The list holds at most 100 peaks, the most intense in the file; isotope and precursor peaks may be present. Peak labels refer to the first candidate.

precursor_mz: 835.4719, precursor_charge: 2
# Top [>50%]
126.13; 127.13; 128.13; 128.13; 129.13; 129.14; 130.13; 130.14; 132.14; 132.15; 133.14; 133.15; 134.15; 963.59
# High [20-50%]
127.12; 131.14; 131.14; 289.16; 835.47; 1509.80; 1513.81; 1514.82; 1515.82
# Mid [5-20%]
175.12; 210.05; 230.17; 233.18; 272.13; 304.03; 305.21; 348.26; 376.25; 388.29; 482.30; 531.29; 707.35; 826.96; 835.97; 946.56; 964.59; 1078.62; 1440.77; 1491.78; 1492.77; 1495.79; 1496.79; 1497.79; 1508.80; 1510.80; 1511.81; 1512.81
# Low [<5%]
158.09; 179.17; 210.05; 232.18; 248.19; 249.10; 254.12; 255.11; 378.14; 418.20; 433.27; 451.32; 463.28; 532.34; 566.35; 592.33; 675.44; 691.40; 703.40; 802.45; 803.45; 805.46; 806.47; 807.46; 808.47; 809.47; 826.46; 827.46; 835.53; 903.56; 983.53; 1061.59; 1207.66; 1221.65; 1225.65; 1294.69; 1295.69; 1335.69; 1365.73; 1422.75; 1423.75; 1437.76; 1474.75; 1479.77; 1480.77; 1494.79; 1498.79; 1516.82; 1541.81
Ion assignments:
175.12,y1
289.16,y2
418.20,y3
531.29,y4
963.59,y5
482.30,y5²⁺
1078.62,y6
1207.66,y7
1294.69,y8
376.25,b1
463.28,b2
592.33,b3
707.35,b4
691.40,b7²⁺
158.09,y1-NH3
272.13,y2-NH3
946.56,y5-NH3
1061.59,y6-NH3
348.26,a1
826.46,precursor-H2O²⁺
826.96,precursor-NH3²⁺
835.47,precursor²⁺
675.44,internal K(+304.21)LE
305.21,tag ion
126.13,reporter
127.12,reporter
127.13,reporter
128.13,reporter
128.13,reporter
129.13,reporter
129.14,reporter
130.13,reporter
130.14,reporter
131.14,reporter
131.14,reporter
132.14,reporter
132.15,reporter
133.14,reporter
133.15,reporter
134.15,reporter
827.46,precursor-NH3²⁺+i
835.97,precursor²⁺+i
964.59,y5+i
1295.69,y8+i
Top hit: (+304.21)-ASEDK(+304.21)LENR (confidence 99%)
Modified residues: a TMTpro tag on the N-terminus and a TMTpro tag on K5 | Elemental formula: C58[13C]14H122N16[15N]4O24 | Mass error: +0.0 ppm | Intensity explained: 78% | Backbone bonds with an ion: 8 of 8 | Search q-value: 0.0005 | Observed mass: 1668.929 Da | Specificity: one end was not made by the enzyme | Order not shown by the fragments: none

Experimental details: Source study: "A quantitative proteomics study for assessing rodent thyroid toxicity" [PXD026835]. The sample was taken from Rattus norvegicus. Sample details: strain: Wistar (RjHan:WI), male; material: liver; fraction: 2. The proteins underwent trypsin digestion. Fragmentation by HCD; spectra measured on Q Exactive HF.